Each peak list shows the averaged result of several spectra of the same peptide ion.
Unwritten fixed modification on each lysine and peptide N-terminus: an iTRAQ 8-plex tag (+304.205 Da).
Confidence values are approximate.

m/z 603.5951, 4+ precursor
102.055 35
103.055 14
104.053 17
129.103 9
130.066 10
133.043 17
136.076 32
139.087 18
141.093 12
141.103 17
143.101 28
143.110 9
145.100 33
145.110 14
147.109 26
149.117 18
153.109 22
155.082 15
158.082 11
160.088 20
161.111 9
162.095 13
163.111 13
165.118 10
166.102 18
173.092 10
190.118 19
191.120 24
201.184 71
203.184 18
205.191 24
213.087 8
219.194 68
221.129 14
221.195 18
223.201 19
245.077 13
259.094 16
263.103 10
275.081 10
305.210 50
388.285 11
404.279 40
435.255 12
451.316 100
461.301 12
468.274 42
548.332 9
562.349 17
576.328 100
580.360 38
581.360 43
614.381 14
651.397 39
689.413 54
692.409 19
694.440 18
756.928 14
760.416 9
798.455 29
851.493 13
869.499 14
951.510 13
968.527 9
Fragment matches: imm(E) = 102.055, whole tag = 305.210, b1 = 404.279, y1 = 451.316, b2 = 461.301, a3 = 548.332, y2-H2O = 562.349, b3 = 576.328, y2 = 580.360, y3 = 651.397, b4 = 689.413, b7++ = 692.409, b8++ = 756.928, b6 = 951.510
Best candidate: VGDLFDKETFAEK
ID confidence: confident, 99%
Modifications: only the fixed ones; Chemical formula: C89[13C]21H175N24[15N]3O32; Calculated mass: 2410.3512 Da; Intensity explained: 36%; Bond coverage: 10 of 12; Residues the ladder does not order: F5-D6, T9-F10

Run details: Species: Escherichia coli. Peptide fragmentation: HCD.